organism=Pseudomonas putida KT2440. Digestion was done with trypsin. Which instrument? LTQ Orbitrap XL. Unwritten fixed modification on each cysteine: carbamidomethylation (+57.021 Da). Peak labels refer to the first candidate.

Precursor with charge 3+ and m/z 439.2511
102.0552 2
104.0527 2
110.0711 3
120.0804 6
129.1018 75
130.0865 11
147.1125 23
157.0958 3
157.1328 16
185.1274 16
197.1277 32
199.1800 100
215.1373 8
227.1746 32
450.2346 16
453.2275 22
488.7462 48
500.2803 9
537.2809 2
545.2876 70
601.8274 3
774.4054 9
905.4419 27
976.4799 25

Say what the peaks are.
- 147.1125: y1 +K
- 774.4054: y7
- 905.4419: y8 +M
- 453.2275: y8^2
- 976.4799: y9 +A
- 488.7462: y9^2
- 545.2876: y10^2 +L
- 601.8274: y11^2 +L
- 227.1746: b2 +LL
- 129.1018: y1-18
- 130.0865: y1-17
- 199.1800: a2
- 157.1328: int LA-28
- 185.1274: int LA
- 102.0552: immonium E
- 104.0527: immonium M

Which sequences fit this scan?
{"LLLAMERPTSGK": 0.99}

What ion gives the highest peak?
Assignment for m/z 199.1800: a2, i.e. the first 2 residues (LL), charge 1+, minus CO.

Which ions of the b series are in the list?
b2.

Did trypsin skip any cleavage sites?
None were missed.

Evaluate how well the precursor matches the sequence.
Calculated m/z 439.2516 implies an error of -1.1 ppm.